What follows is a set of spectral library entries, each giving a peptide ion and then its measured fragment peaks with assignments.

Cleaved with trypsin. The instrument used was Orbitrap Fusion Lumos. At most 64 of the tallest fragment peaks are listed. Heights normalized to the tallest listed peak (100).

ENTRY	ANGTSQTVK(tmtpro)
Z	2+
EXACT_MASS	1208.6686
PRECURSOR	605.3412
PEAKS
	'186.0875': 10 "b2"
	'216.0981': 4 "int. SQ"
	'226.8120': 7
	'226.8271': 30
	'230.1707': 4
	'238.0834': 3
	'243.1094': 10 "b3"
	'243.3880': 4
	'255.1088': 6
	'280.1410': 3
	'299.1361': 14
	'307.1045': 4
	'309.1186': 6
	'326.1455': 6 "b4-H2O"
	'327.1303': 6 "b4-NH3"
	'344.1559': 4 "b4"
	'378.1418': 5
	'381.2464': 7 "y4-H2O(2+)"
	'388.2884': 4
	'395.1678': 6
	'396.1517': 7
	'413.1790': 9 "b5-H2O"
	'442.2741': 4
	'451.3200': 100 "y1"
	'506.1989': 4
	'541.2393': 4 "b6-H2O"
	'550.3888': 52 "y2"
	'577.3705': 4
	'596.8400': 4
	'617.9107': 4
	'633.4229': 8 "y3-H2O"
	'651.4370': 58 "y3"
	'761.4792': 6 "y4-H2O"
	'762.4684': 11 "y4-NH3"
	'779.4988': 15 "y4"
	'813.4783': 5
	'831.4825': 3
	'848.5212': 6 "y5-H2O"
	'866.5245': 30 "y5"
	'1049.5574': 7
	'1054.5941': 6
Confidence: 99%

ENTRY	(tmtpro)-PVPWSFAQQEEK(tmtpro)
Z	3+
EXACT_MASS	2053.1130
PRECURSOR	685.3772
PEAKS
	'120.0803': 19 "Imm-F"
	'200.1026': 7 "int. AQ"
	'221.0839': 5
	'225.0424': 13
	'226.8253': 42
	'230.1690': 6
	'239.0947': 13
	'240.0974': 15
	'284.1385': 8 "int. PW"
	'299.0609': 10
	'299.6968': 11
	'305.2136': 9 "cleaved tag"
	'341.0176': 5
	'342.0159': 6
	'353.1598': 7 "int. PWS-H2O"
	'355.0688': 21
	'359.0272': 41
	'360.0278': 43
	'371.1716': 7 "int. PWS"
	'404.2826': 11
	'410.2288': 6 "y4-H2O(2+)"
	'429.0883': 15
	'430.0880': 28
	'436.2543': 9
	'451.3184': 42 "y1"
	'473.3382': 20 "a2"
	'474.2585': 6 "y5-H2O(2+)"
	'490.2217': 5
	'493.2762': 13
	'500.3319': 6
	'501.3340': 100 "b2"
	'506.2659': 5
	'517.3663': 10
	'538.3510': 4
	'562.3477': 4 "y2-H2O"
	'572.3719': 10
	'580.3599': 24 "y2"
	'606.3591': 16
	'657.4544': 5
	'669.0571': 4
	'691.3937': 8 "y3-H2O"
	'709.4037': 29 "y3"
	'710.4161': 4
	'724.4317': 14
	'734.4158': 12
	'745.2943': 4
	'745.4352': 4
	'756.4706': 6 "a4"
	'784.4664': 13 "b4"
	'802.4039': 11
	'820.4359': 12 "y4-NH3"
	'837.4623': 13 "y4"
	'848.4619': 15
	'853.4855': 28 "b5-H2O"
	'869.4105': 5
	'871.4991': 20 "b5"
	'930.4590': 23
	'948.4894': 7 "y5-NH3"
	'965.5168': 7 "y5"
	'1018.5631': 9 "b6"
	'1043.5482': 8
	'1089.6023': 7 "b7"
	'1155.8975': 4
	'1782.4064': 4
Confidence: 99%